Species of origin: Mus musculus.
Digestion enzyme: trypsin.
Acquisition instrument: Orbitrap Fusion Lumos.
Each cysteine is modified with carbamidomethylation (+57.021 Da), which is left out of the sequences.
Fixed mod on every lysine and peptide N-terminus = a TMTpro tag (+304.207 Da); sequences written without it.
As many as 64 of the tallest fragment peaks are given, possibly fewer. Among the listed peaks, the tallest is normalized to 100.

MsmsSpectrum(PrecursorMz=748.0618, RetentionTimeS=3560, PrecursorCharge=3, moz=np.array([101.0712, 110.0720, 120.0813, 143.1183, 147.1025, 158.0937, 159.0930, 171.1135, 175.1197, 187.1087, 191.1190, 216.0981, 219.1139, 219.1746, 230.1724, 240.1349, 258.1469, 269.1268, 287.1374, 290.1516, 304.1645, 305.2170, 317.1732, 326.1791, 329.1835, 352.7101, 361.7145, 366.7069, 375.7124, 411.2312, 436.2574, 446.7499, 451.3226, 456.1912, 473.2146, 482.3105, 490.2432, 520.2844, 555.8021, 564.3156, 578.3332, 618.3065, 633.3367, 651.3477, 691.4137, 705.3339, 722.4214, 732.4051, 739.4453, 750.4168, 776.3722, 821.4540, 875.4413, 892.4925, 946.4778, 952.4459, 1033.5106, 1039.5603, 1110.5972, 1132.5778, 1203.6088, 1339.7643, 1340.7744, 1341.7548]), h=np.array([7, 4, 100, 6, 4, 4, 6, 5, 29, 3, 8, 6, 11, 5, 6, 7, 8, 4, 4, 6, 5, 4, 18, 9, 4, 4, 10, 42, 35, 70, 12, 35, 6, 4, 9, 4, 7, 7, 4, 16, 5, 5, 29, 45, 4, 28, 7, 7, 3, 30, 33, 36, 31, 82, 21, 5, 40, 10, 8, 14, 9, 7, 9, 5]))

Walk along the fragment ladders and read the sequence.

The 3+ precursor ion, m/z 748.0618, has neutral mass 2241.164 Da.

Series: y; read from: C-terminus; start: water plus a proton (19.018):
y1 175.1197: +156.1019 = R
y2 304.1645: +129.0448 = E
y3 490.2432: +186.0787 = W
y4 618.3065: +128.0633 = Q
y5 705.3339: +87.0274 = S
y6 776.3722: +71.0383 = A
y7 875.4413: +99.0691 = V
y8 946.4778: +71.0365 = A
y9 1033.5106: +87.0328 = S
y10 1132.5778: +99.0672 = V
y11 1203.6088: +71.0310 = A
From: last y ion; to: whole peptide (MH+); difference: 1038.56 = a gap of unknown composition

b ions: N-terminus first, starting mass one proton (1.007):
b1 436.2574: +435.2501 = M with the terminal +304.21
b2 564.3156: +128.0582 = Q
b3 651.3477: +87.0321 = S
b4 750.4168: +99.0691 = V
b5 821.4540: +71.0372 = A
b6 892.4925: +71.0385 = A
b7 1039.5603: +147.0678 = F
b8 1110.5972: +71.0369 = A

The assignment is MQSVAAFAVSAVASQWER, and calculation gives its mass as 2241.154 Da.

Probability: 99%
Fragment ions:
- y1 +R, 175.1197
- y2 +E, 304.1645
- y3 +W, 490.2432
- y4 +Q, 618.3065
- y5 +S, 705.3339
- y6 +A, 776.3722
- y7 +V, 875.4413
- y8 +A, 946.4778
- y9 +S, 1033.5106
- y10 +V, 1132.5778
- y11 +A, 1203.6088
- b1 +M, 436.2574
- b2 +Q, 564.3156
- b3 +S, 651.3477
- b4 +V, 750.4168
- b5 +A, 821.4540
- b6 +A, 892.4925
- b7 +F, 1039.5603
- b8 +A, 1110.5972
- y1-17, 158.0937
- y2-17, 287.1374
- y3-17, 473.2146
- b3-18, 633.3367
- b4-18, 732.4051
- a4, 722.4214
- int. VA-28, 143.1183
- int. VA, 171.1135
- int. SV, 187.1087
- int. AF-28, 191.1190
- int. QS, 216.0981
- int. AF, 219.1139
- int. SVA-18, 240.1349
- int. SVA, 258.1469
- int. AAF, 290.1516
- int. SVAA, 329.1835
- immonium Q, 101.0712
- immonium F, 120.0813
- immonium W, 159.0930
- cleaved tag, 305.2170